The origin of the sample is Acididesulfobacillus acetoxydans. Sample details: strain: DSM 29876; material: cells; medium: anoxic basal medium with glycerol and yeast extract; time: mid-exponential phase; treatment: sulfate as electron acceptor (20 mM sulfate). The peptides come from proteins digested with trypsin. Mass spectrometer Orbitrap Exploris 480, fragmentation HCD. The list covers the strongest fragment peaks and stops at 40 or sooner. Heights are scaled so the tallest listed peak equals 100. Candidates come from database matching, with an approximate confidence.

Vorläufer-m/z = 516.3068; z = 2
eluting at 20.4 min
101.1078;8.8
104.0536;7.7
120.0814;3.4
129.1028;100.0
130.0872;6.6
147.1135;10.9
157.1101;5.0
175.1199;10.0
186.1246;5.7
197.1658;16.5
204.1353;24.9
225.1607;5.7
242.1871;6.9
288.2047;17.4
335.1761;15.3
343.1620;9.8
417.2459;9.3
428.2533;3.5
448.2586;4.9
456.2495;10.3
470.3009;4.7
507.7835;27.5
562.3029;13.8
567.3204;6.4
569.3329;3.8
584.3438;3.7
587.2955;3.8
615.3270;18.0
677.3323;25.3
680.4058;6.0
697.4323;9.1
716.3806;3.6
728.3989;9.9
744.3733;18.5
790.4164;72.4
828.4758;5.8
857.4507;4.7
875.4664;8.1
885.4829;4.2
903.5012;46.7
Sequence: KLIDNLMGK
Assignment confidence: 90%
Mods: none | Molecular formula: C45H82N12O13S | Calculated monoisotopic mass: 1030.5845 Da | Precursor error: +14.1 ppm | Intensity explained: 77% | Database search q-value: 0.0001 | Protein match: CO-methylating acetyl-CoA synthase (DEACI_1304, A0A8S0WGF2) | Organism: Acididesulfobacillus acetoxydans | Residues the ladder does not order: none
Peaks accounted for:
101.1078 a1+
104.0536 Imm-M
129.1028 y1-H2O+
130.0872 y1-NH3+
147.1135 y1+
186.1246 y2-H2O+
204.1353 y2+
225.1607 b2-NH3+
242.1871 b2+
335.1761 y3+
343.1620 int(IDN)
448.2586 y4+
456.2495 int(LIDN)
470.3009 b4+
507.7835 precursor-NH3++
562.3029 y5+
567.3204 b5-NH3+
584.3438 b5+
677.3323 y6+
680.4058 b6-NH3+
697.4323 b6+
790.4164 y7+
828.4758 b7+
885.4829 b8+
903.5012 y8+
Likely co-fragmented peptide: RFPVDELR, charge 2, m/z 516.29; its peaks: y1+ 175.1199, y2+ 288.2047, y3+ 417.2459, b5+ 615.3270, y6+ 728.3989, b6+ 744.3733, b7+ 857.4507, y7+ 875.4664